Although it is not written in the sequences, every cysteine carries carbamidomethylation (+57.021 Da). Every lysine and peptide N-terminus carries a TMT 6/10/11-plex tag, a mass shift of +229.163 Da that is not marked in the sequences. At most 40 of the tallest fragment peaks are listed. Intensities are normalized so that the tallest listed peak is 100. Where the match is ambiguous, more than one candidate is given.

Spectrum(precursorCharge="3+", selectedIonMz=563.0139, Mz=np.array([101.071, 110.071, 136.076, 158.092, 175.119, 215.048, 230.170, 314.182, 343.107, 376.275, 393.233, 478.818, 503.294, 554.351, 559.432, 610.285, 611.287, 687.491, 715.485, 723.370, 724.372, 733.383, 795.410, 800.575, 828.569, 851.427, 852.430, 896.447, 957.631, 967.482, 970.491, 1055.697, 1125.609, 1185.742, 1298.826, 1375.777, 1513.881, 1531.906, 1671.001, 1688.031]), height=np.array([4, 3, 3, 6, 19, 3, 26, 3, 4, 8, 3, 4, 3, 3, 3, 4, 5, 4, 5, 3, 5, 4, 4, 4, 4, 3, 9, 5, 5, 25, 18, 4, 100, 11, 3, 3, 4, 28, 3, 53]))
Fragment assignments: 175.119 (y1), 503.294 (y4), 715.485 (b2), 828.569 (b3), 478.818 (b4²⁺), 1055.697 (b5), 158.092 (y1-NH3), 559.432 (a1), 687.491 (a2), 800.575 (a3), 101.071 (Q immonium), 230.170 (intact tag)
Proposed peptide: KQLQVELQSR, probability 0.90
Mods: only the fixed ones; Elemental formula: C68[13C]8H133N19[15N]2O21; Mass error: +0.3 ppm; Backbone bonds with an ion: 6 of 9; Protein: Ankycorbin (RAI14, Q9P0K7); Stretches of unproven order: K1-Q2, L7-S9

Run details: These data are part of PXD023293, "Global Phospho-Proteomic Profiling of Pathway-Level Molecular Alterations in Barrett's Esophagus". The sample derives from Homo sapiens. Sample conditions: material: esophageal biopsy; multiplexed: Barrett's esophagus, paired adjacent normal and non-Barrett's control biopsies. Digestion was done with trypsin. The instrument in this experiment was Q Exactive HF-X. Multiply charged fragments may be listed at their singly charged m/z, since the data were charge-deconvoluted.